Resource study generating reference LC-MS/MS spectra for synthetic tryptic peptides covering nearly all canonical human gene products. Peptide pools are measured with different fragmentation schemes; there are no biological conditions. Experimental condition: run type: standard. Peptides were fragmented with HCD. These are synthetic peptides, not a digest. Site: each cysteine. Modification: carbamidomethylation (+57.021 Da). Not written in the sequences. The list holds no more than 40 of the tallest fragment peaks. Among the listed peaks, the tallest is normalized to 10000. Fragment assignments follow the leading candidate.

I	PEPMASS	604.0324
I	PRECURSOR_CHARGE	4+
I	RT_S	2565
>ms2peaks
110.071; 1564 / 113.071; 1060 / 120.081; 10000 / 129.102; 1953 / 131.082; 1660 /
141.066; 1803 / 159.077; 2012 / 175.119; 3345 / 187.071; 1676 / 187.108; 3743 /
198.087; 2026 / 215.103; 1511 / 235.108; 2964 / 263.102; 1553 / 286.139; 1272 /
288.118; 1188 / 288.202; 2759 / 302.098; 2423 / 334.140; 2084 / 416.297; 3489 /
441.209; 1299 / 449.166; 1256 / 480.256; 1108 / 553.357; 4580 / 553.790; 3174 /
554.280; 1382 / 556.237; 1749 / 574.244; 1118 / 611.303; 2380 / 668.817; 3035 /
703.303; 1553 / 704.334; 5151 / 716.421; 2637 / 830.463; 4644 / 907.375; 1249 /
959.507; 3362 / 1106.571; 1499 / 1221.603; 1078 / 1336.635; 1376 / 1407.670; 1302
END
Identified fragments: immonium H = 110.07, immonium F = 120.08, a2 = 131.08, b2-H2O = 141.07, b2 = 159.08, y1 = 175.12, AD internal = 187.07, DV-CO internal = 187.11, b3-H2O = 198.09, DV internal = 215.10, DF-CO internal = 235.11, DF internal = 263.10, ADV internal = 286.14, TAD internal = 288.12, y2 = 288.20, ADD internal = 302.10, ADF internal = 334.14, y3 = 416.30, b6-H2O = 441.21, DFAD internal = 449.17, y7++ = 480.26, y4 = 553.36, y8++ = 553.79, b7-H2O = 556.24, b7 = 574.24, y9++ = 611.30, y10++ = 668.82, b8-H2O = 703.30, y11++ = 704.33, y5 = 716.42, y6 = 830.46, b10 = 907.38, y7 = 959.51, y8 = 1106.57, y9 = 1221.60, y10 = 1336.64, y11 = 1407.67
Leading candidate: GTGATADFADVADDFENYHKLR (high)
Formula: C105H153N29O37
Monoisotopic mass: 2412.0982 Da
Mass error: +0.9 ppm
Share of listed intensity explained: 95%